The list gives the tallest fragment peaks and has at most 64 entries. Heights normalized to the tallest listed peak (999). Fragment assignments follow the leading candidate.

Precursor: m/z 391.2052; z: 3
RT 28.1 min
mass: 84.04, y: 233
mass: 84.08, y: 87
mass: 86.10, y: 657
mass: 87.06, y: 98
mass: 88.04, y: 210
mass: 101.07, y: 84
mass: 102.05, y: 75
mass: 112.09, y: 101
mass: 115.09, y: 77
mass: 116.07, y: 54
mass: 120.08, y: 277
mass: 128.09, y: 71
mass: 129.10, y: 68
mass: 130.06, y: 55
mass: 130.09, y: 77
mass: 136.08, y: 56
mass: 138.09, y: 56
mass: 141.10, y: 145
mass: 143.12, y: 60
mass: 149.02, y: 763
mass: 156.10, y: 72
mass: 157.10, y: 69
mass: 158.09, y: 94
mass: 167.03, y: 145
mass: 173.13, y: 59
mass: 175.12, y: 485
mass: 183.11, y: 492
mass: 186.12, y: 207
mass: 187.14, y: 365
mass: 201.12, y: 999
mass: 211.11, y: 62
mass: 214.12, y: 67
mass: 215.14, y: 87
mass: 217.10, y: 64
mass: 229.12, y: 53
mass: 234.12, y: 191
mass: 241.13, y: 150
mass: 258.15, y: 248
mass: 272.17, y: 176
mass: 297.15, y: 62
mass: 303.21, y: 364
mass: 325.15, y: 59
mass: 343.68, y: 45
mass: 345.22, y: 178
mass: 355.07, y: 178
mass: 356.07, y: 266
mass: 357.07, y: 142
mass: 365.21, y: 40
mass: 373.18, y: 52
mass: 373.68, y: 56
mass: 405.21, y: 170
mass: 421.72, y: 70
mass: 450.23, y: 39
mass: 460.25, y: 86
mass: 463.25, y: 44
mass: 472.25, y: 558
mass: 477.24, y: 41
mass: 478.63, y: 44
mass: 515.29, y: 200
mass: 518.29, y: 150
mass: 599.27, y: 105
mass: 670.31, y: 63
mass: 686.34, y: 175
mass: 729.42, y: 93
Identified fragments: 84.04 (immonium E-H2O); 86.10 (immonium L/I); 88.04 (a1); 102.05 (immonium E); 112.09 (immonium R-NH3); 158.09 (y1-NH3); 175.12 (y1); 201.12 (a2); 211.11 (b2-H2O); 229.12 (b2); 343.68 (y6 2+); 345.22 (y3); 421.72 (y7 2+); 460.25 (y4); 463.25 (y8-H2O 2+); 472.25 (y8 2+); 686.34 (y6)
Candidate peptides:
  DLTRPEDAVR (secure, 99%)
Theoretical neutral mass: 1170.5993 Da; Mass error: -4.7 ppm; Cleavages seen: 6 of 9; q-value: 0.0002; Protein match: Uncharacterized protein (NITMOv2_3243, A0A0K2GFA2); Protein's organism: Nitrospira moscoviensis

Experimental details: The sample was obtained from Nitrospira moscoviensis. Recorded for this sample: run type: fraction series; strain: M-1; genome: NZ_CP011801.1; material: cells; medium: NOB mineral salts medium with nitrite; setting: membrane bioreactor, steady state; extract: soluble protein fraction, high pH reversed-phase fractionated; fraction: high pH fraction 2. Digestion protease: trypsin. For these measurements the instrument was Q Exactive.